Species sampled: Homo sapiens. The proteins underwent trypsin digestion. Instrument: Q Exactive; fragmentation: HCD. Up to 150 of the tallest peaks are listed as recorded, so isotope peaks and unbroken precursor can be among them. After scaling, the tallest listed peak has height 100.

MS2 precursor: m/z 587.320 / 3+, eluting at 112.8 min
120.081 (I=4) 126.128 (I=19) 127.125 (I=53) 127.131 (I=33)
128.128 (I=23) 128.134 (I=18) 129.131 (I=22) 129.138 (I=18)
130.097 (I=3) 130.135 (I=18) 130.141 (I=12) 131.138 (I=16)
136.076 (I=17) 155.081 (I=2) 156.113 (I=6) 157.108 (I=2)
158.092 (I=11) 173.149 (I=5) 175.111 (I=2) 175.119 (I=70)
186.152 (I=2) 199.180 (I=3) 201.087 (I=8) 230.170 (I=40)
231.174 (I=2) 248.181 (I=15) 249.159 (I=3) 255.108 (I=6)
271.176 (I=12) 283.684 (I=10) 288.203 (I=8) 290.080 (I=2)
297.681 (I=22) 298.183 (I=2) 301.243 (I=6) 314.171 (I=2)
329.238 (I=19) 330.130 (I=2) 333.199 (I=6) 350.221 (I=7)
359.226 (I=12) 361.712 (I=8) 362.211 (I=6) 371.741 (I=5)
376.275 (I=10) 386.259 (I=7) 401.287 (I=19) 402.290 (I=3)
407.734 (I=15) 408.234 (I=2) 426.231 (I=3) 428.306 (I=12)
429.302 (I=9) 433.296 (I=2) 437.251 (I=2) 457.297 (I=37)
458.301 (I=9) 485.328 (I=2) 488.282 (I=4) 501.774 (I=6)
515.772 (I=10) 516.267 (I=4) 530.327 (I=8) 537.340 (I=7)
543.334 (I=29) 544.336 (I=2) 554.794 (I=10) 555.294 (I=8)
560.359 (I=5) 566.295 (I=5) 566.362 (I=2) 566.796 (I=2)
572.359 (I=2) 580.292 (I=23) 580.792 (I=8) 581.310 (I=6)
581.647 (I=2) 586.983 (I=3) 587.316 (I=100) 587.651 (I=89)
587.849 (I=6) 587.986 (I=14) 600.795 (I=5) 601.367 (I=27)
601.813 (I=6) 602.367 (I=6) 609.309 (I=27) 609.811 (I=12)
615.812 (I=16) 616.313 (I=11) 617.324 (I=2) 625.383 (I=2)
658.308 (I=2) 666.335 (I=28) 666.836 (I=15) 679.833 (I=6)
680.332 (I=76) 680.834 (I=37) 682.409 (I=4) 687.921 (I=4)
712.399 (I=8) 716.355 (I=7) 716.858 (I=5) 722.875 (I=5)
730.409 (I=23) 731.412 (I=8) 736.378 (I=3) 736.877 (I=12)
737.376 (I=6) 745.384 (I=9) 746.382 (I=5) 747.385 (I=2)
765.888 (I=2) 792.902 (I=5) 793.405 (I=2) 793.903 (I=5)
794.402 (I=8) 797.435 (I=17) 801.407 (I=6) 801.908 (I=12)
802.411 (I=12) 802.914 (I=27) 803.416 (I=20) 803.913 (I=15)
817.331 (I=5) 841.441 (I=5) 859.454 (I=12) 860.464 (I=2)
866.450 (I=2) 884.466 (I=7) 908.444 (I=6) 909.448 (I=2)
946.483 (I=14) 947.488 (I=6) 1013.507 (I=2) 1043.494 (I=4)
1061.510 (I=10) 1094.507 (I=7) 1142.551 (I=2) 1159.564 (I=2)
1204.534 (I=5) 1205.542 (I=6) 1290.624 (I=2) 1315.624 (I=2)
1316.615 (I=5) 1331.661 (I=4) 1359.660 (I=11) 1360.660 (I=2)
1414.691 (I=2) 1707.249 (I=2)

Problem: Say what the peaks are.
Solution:
  175.12 y1
  288.20 y2
  401.29 y3
  530.33 y4
  601.37 y5
  730.41 y6
  859.45 y7
  946.48 y8
  1061.51 y9
  609.31 y10^2
  716.36 y12^2
  329.24 b1
  428.31 b2
  543.33 b3
  350.22 b4^2
  407.73 b5^2
  515.77 b7^2
  580.29 b8^2
  615.81 b9^2
  1359.66 b10
  680.33 b10^2
  736.88 b11^2
  157.11 y1-H2O
  158.09 y1-NH3
  271.18 y2-NH3
  712.40 y6-H2O
  841.44 y7-H2O
  1043.49 y9-H2O
  600.80 y10-NH3^2
  658.31 y11-NH3^2
  1414.69 y12-NH3
  682.41 b4-NH3
  797.44 b5-NH3
  884.47 b6-NH3
  1013.51 b7-NH3
  1142.55 b8-NH3
  301.24 a1
  1331.66 a10
  581.31 precursor-H2O^3
  587.32 precursor^3
  201.09 internal EA
  314.17 internal AEI
  330.13 internal EEA
  230.17 tag ion
  126.13 tag reporter
  127.13 tag reporter
  127.13 tag reporter
  128.13 tag reporter
  128.13 tag reporter
  129.13 tag reporter
  129.14 tag reporter
  130.14 tag reporter
  130.14 tag reporter
  131.14 tag reporter
  231.17 tag ion+i
  402.29 y3+i
  408.23 b5^2+i
  544.34 b3+i
  580.79 b8^2+i
  581.65 precursor-H2O^3+i
  587.65 precursor^3+i
  587.99 precursor^3+2i
  602.37 y5+i
  609.81 y10^2+i
  616.31 b9^2+i
  680.83 b10^2+i
  716.86 y12^2+i
  731.41 y6+i
  737.38 b11^2+i
  860.46 y7+i
  947.49 y8+i
  1360.66 b10+i

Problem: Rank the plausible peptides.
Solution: [TMT6plex]-VVDRDSEEAEIIR
Posterior probability: 0.99
Other candidates: none

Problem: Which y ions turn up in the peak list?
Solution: y1, y2, y3, y4, y5, y6, y7, y8, y9, y10 and y12.

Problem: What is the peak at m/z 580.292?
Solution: m/z: 580.292 | Ion: b8^2 | Description: the first 8 residues (VVDRDSEE), charge 2+